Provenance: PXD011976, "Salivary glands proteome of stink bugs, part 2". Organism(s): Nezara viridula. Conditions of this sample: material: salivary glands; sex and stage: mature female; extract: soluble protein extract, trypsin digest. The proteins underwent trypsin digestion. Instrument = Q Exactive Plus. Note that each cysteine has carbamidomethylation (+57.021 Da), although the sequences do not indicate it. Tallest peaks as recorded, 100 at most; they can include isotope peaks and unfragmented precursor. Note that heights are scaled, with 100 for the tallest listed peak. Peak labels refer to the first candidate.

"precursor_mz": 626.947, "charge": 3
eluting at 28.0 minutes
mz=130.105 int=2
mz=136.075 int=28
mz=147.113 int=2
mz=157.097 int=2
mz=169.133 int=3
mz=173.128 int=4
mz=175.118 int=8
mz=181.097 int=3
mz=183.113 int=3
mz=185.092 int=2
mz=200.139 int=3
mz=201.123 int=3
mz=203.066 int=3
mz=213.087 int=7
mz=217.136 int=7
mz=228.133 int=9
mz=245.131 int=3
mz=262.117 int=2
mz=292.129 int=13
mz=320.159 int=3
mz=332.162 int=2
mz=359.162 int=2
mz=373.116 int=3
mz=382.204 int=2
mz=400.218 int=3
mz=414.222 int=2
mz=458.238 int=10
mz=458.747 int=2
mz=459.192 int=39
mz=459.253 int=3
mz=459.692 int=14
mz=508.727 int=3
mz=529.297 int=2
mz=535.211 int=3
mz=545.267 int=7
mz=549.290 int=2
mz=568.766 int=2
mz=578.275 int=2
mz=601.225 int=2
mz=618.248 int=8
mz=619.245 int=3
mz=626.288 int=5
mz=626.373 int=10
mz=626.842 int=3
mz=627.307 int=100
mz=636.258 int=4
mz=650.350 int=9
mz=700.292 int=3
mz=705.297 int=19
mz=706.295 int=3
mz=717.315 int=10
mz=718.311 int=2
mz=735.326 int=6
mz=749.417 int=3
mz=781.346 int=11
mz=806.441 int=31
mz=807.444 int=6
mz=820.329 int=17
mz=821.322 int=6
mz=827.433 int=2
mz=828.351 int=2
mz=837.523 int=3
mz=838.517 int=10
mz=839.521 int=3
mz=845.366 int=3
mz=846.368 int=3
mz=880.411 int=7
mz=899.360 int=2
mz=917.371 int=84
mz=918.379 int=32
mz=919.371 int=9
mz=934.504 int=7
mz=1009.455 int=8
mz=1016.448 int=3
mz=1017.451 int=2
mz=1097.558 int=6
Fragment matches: 175.12 -> y1 +R; 458.24 -> y4 +GPE; 545.27 -> y5 +S; 705.30 -> y6 +C; 820.33 -> y7 +D; 917.37 -> y8 +P; 459.19 -> y8^2; 1016.45 -> y9 +V; 508.73 -> y9^2; 203.07 -> b2 +SD; 535.21 -> b5 +FNA; 636.26 -> b6 +T; 735.33 -> b7 +V; 899.36 -> y8-18; 618.25 -> b6-18; 717.32 -> b7-18; 845.37 -> b8-18; 846.37 -> b8-17; 173.13 -> internal TV-28; 183.11 -> internal TV-18; 185.09 -> internal PD-28; 200.14 -> internal VQ-28; 201.12 -> internal TV; 213.09 -> internal PD; 228.13 -> internal VQ; 262.12 -> internal FN; 373.12 -> internal PDC; 400.22 -> internal ATVQ; 459.69 -> y8^2 iso1; 706.30 -> y6 iso1; 918.38 -> y8 iso1; 1017.45 -> y9 iso1
ID: SDFNATVQVPDCSGPER, probability 99%
Mods: only the fixed ones; Chemical formula: C77H119N23O30S; Calculated mass: 1877.8214 Da; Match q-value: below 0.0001; Protein: K Homology domain-containing protein (NEZAVI_LOCUS4599, A0A9P0EFK3); Location: 59-75
Likely co-fragmented peptide: GVYQGVTATVMK (2+), giving 147.11 -> y1; 157.10 -> b2; 320.16 -> b3; 650.35 -> y6; 749.42 -> y7; 806.44 -> y8; 934.50 -> y9; 1097.56 -> y10